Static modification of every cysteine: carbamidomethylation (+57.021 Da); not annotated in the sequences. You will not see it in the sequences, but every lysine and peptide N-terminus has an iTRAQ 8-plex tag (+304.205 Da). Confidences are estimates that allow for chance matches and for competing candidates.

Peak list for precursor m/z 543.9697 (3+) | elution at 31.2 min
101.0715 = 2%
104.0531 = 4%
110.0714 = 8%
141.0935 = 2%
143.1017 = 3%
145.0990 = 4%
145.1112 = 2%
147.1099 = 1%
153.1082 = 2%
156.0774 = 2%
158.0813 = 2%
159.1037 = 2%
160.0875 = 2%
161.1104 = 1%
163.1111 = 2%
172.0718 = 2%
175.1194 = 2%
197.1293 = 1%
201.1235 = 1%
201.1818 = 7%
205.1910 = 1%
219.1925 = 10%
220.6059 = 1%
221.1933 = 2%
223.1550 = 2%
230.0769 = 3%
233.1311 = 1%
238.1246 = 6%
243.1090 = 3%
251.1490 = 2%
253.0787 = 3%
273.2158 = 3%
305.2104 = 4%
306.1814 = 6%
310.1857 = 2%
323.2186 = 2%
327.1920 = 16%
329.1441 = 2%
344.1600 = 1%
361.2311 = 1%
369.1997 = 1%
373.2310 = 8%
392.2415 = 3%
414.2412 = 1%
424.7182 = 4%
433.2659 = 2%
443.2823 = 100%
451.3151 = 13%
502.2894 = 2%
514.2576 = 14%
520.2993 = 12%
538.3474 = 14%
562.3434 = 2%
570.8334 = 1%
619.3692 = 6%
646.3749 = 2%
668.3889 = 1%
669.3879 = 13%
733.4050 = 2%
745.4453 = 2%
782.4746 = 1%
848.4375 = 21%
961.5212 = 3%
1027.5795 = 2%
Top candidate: SQVNDIMSK
Estimated confidence: 0.90
Mods: only the fixed ones; Chemical formula: C55[13C]14H120N18[15N]2O22S; Error: -8.9 ppm; Matched intensity: 29%; Bonds covered: 8 of 8; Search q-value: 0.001; Protein: Reticulon-like protein (C7M84_004847, A0A3R7M9D9); Taxon: Penaeus vannamei; Precursor neutral mass: 1628.887 Da; Order not shown by the fragments: none
What each peak is: 848.44 = b5 | 538.35 = y2 | 451.32 = y1 | 669.39 = y3 | 520.30 = b2 | 619.37 = b3 | 104.05 = imm(M) | 305.21 = tag ion | 961.52 = b6 | 392.24 = b1 | 733.41 = b4 | 502.29 = b2-H2O | 101.07 = imm(Q) | 329.14 = internal VND | 782.47 = y4

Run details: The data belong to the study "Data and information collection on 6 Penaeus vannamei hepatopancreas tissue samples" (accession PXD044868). Source organism: Penaeus vannamei. Conditions of this sample: material: hepatopancreas; treatment: white spot syndrome virus infection; time: 12 h post infection. Enzymatic digestion was performed using trypsin. These spectra were measured on Q Exactive HF.